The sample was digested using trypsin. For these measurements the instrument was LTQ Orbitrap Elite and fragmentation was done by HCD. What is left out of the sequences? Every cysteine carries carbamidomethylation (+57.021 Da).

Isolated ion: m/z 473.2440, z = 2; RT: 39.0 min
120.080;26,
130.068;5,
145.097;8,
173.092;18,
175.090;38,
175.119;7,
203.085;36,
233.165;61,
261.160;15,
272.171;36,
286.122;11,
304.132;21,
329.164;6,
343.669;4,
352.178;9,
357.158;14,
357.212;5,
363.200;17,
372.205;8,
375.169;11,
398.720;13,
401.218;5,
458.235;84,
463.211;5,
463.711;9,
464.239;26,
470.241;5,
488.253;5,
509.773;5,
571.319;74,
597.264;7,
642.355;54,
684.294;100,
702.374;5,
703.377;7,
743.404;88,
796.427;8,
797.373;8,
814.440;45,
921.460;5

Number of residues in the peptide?
9 residues long.

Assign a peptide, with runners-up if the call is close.
MATALGEPR (firm, 99%)

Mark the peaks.
y1 (175.119), y2 (272.171), y3 (401.218), y4 (458.235), y5 (571.319), y6 (642.355), y7 (743.404), y7(2+) (372.205), y8 (814.440), b2 (203.085), b3 (304.132), b4 (375.169), b5 (488.253), y7-18(2+) (363.200), y8-18 (796.427), y8-18(2+) (398.720), b3-18 (286.122), b4-18 (357.158), b5-18 (470.241), a2 (175.090), precursor-18(2+) (464.239), int. AT-28 (145.097), int. AT (173.092), int. ATAL (357.212)

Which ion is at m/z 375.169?
The ion observed at m/z 375.169 is b4. It represents the first 4 residues (MATA), charge 1+.

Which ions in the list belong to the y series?
y1, y2, y3, y4, y5, y6, y7 and y8.